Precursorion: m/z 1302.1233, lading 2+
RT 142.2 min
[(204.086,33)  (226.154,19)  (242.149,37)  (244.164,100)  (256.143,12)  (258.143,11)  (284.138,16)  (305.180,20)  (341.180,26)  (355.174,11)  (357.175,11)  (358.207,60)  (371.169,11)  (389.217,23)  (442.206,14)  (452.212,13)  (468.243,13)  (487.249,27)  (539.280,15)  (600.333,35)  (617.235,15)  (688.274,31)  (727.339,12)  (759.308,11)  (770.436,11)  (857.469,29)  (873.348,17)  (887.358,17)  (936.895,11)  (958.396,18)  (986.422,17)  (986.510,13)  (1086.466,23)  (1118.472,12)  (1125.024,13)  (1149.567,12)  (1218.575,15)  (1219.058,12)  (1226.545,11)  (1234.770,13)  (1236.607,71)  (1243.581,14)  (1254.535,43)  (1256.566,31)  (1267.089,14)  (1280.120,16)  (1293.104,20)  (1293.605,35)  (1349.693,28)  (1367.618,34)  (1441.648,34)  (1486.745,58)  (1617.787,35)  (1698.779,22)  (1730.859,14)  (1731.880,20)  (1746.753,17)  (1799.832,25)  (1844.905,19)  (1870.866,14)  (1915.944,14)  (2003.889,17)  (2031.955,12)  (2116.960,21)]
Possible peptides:
  APWSMDANLMHISYESGILENPK (0.99)
Molecular formula: C115H175N29O36S2 | Error: +4.8 ppm | From protein: Argininosuccinate synthase (ASS1, A0A671YR20) | Species: Sparus aurata | Measured neutral mass: 2602.232 Da | Order not fixed by the main ion series: A1-W3, M5-D6, G17-I18, P22-K23
Explained peaks: 226.15: y2-H2O; 244.16: y2; 256.14: int PW-CO; 258.14: int SGI; 284.14: int PW; 341.18: y3-NH3; 355.17: b3; 357.18: int LEN; 358.21: y3; 371.17: int PWS; 442.21: b4; 487.25: y4; 600.33: y5; 617.24: int PWSMD; 688.27: b6; 759.31: b7; 770.44: y7; 857.47: y8; 873.35: b8; 936.90: b17-H2O^2; 986.51: y9; 1125.02: y20^2; 1149.57: y10; 1226.55: a11; 1236.61: y11; 1254.54: b11; 1293.10: precursor-H2O^2; 1293.61: precursor-NH3^2; 1349.69: y12; 1367.62: b12; 1486.75: y13; 1617.79: y14; 1730.86: y15; 1746.75: b15; 1844.91: y16; 1915.94: y17; 2003.89: b18; 2116.96: b19

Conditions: The specimen is from Sparus aurata. Proteolysis: trypsin. Spectra from Q Exactive.